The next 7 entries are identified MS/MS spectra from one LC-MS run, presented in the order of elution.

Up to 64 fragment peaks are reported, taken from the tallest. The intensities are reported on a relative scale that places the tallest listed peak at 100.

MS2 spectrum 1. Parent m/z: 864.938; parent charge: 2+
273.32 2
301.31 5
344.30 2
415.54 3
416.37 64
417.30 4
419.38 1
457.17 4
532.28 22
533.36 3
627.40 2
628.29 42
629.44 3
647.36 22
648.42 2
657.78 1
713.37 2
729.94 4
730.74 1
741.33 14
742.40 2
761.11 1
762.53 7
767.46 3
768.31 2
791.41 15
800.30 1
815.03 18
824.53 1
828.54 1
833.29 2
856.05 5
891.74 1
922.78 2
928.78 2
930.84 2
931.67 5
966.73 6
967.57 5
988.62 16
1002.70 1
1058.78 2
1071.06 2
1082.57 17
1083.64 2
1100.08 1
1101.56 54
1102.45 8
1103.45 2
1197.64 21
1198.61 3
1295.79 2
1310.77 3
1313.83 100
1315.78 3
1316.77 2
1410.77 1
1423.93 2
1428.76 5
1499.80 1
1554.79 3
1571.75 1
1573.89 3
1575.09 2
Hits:
1) [+229.1629]-ADPDLPEDDILMR (prob. 0.99)
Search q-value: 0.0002
Precursor neutral mass: 1727.861 Da
Assigned peaks:
ion	m/z
b1	301.31
b2	416.37
b2 isotope	417.30
y4	532.28
y4 isotope	533.36
b4	628.29
y5	647.36
y5 isotope	648.42
b5	741.33
b5 isotope	742.40
y6	762.53
prec-H2O++	856.05
y8	988.62
b8	1082.57
y9	1101.56
y9 isotope	1102.45
b9	1197.64
b10	1310.77
y11	1313.83
b11	1423.93
y12	1428.76
b12	1554.79

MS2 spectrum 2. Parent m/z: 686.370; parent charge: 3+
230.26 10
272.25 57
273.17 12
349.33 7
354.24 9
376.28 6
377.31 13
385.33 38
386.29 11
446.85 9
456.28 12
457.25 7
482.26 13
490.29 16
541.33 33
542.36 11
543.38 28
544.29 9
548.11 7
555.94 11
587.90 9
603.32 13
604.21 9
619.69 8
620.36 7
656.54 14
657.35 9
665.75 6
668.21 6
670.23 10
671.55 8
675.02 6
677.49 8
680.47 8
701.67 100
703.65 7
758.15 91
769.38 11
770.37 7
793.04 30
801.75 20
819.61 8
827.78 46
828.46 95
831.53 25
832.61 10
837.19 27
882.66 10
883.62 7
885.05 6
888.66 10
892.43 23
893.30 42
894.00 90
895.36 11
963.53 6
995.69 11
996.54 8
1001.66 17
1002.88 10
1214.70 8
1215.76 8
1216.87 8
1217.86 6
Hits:
1) [+229.1629]-ATDYLVAM[+15.9949]QYLSALPR (prob. 0.99)
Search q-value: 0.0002
Precursor neutral mass: 2056.088 Da
Assigned peaks:
ion	m/z
y2	272.25
y3	385.33
y3 isotope	386.29
y4	456.28
y5	543.38
y5 isotope	544.29
y9++	548.11
b8++	555.94
y6	656.54
b10++	701.67
b11++	758.15
b12++	801.75
y7	819.61
y14++	828.46
b13++	837.19
b6	892.43
b14++	893.30
b7	963.53

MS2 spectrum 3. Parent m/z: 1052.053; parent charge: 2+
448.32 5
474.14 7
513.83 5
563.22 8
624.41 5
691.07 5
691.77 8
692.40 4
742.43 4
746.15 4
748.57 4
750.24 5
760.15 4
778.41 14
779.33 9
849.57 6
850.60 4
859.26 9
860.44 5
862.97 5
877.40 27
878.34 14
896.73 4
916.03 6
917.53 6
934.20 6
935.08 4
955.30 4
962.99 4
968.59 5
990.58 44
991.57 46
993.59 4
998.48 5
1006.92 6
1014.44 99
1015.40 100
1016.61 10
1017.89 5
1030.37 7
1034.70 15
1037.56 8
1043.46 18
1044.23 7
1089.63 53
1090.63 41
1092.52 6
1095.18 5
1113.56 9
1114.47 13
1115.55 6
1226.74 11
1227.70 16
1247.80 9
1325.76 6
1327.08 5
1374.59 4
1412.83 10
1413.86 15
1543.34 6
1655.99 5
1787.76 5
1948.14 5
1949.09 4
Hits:
1) [+229.1629]-SMNESVLVPGIC[+57.0215]LPMAR (prob. 0.99)
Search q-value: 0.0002
Precursor neutral mass: 2102.091 Da
Assigned peaks:
ion	m/z
b2	448.32
b5	778.41
a6	849.57
b6	877.40
b6 isotope	878.34
y8	917.53
b7	990.58
y9	1014.44
b8	1089.63
b8 isotope	1090.63
y10	1113.56
y11	1226.74
y12	1325.76
y13	1412.83
y15	1655.99

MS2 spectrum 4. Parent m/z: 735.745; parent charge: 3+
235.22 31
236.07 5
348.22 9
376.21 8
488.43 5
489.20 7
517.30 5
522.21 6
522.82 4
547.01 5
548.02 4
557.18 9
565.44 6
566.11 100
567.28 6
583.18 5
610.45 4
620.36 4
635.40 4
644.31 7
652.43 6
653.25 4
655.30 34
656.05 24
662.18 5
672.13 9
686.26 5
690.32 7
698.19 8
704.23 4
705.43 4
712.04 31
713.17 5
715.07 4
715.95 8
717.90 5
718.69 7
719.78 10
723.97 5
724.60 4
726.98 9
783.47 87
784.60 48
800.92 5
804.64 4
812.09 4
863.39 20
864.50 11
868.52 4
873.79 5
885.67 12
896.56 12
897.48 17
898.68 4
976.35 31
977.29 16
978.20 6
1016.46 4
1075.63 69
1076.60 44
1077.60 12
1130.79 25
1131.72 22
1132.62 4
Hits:
1) [+229.1629]-EEMDELVPHLPLITALR (prob. 0.99)
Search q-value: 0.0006
Precursor neutral mass: 2204.213 Da
Assigned peaks:
ion	m/z
b2	488.43
y9++	517.30
y10-H2O++ or y10-NH3++	557.18
y10++	566.11
b9++	655.30
y12++	672.13
b10++	712.04
y7	783.47
y7 isotope	784.60
b5	863.39
b5 isotope	864.50
y8	896.56
b6	976.35
b6 isotope	977.29
b7	1075.63
b7 isotope	1076.60
y10	1130.79
y10 isotope	1131.72

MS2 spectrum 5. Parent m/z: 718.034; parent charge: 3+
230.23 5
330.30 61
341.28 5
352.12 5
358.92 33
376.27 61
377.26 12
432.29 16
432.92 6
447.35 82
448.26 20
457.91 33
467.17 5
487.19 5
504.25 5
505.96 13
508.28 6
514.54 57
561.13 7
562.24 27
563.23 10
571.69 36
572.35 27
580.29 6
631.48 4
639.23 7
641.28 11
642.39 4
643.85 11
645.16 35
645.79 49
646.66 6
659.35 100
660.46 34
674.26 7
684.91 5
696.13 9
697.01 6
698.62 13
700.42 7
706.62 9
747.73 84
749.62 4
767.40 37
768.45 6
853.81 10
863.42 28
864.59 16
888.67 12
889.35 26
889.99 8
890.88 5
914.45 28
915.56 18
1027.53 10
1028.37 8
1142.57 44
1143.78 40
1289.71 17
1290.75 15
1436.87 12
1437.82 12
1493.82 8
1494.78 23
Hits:
1) [+229.1629]-DYMGAFLDFFGPDAK[+229.1629] (prob. 0.99)
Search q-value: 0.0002
Precursor neutral mass: 2151.080 Da
Assigned peaks:
ion	m/z
y4++	330.30
y5++	358.92
y1	376.27
y1 isotope	377.26
y6++	432.29
y2	447.35
y2 isotope	448.26
b6++	457.91
y7++	505.96
b2	508.28
b7++	514.54
y3	562.24
y3 isotope	563.23
b8++	571.69
b3	639.23
b9++	645.79
y4	659.35
y4 isotope	660.46
b11++	747.73
b5	767.40
b5 isotope	768.45
b13++	853.81
y6	863.42
y6 isotope	864.59
b14++	889.35
b6	914.45
b6 isotope	915.56
b7	1027.53
b8	1142.57
b9	1289.71
b9 isotope	1290.75
b11	1493.82

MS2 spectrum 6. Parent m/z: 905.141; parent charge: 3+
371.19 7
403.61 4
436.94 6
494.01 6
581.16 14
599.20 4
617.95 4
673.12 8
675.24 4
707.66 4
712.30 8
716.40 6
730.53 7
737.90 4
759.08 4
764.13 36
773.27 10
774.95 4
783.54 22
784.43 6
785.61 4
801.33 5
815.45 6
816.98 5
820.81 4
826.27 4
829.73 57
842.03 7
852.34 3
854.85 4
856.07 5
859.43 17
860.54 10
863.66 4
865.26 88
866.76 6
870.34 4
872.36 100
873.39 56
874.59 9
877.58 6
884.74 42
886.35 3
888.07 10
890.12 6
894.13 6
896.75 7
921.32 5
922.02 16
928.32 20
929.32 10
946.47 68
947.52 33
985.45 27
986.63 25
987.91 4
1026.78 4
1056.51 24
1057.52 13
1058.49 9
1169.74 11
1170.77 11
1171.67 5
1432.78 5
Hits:
1) [+229.1629]-EDGSQLSPPGFSIIALPWADDIR (prob. 0.90)
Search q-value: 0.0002
Precursor neutral mass: 2712.401 Da
Assigned peaks:
ion	m/z
b11++	673.12
b12++	716.40
y13++	759.08
b13-H2O++	764.13
b13++	773.27
b14++	829.73
b15-H2O++	856.07
b6	859.43
b6 isotope	860.54
b15++	865.26
y7	872.36
y7 isotope	873.39
y16++	884.74
y17++	928.32
b7	946.47
b7 isotope	947.52
y8	985.45
y9	1056.51
y9 isotope	1057.52
y10 or y22-NH3++	1169.74

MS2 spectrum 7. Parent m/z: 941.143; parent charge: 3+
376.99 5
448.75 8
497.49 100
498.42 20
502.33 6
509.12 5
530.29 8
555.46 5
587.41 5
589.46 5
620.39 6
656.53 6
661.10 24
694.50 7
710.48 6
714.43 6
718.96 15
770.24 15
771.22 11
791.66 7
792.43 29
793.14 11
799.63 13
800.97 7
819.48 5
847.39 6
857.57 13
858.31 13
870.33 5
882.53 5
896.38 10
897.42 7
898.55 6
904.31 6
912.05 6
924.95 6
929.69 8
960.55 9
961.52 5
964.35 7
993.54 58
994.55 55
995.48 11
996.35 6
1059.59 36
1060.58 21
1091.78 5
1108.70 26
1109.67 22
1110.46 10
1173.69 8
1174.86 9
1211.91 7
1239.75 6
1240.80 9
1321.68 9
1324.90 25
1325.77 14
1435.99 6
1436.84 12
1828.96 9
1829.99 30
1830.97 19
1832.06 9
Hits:
1) [+229.1629]-SMGINDLVNFDFMDPPPAETLIR (prob. 0.99)
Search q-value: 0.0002
Precursor neutral mass: 2820.407 Da
Assigned peaks:
ion	m/z
y8++	448.75
y9++	497.49
y4	502.33
y11++	620.39
b10++	661.10
b5-H2O	714.43
y7	799.63
a6	819.48
b6	847.39
b13++	857.57
y8	896.38
y8 isotope	897.42
b7	960.55
b7 isotope	961.52
y9	993.54
b8	1059.59
y10	1108.70
y10 isotope	1109.67
b9	1173.69
y11	1239.75
b14	1828.96

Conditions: Sample organism: Paratrimastix pyriformis. The sample: material: cells; tmt channels: differential centrifugation subcellular fractions (LOPIT). The digesting enzyme was trypsin. Mass spectrometer Orbitrap Fusion, fragmentation CID. The fragment scans are low resolution (about ±0.5 m/z).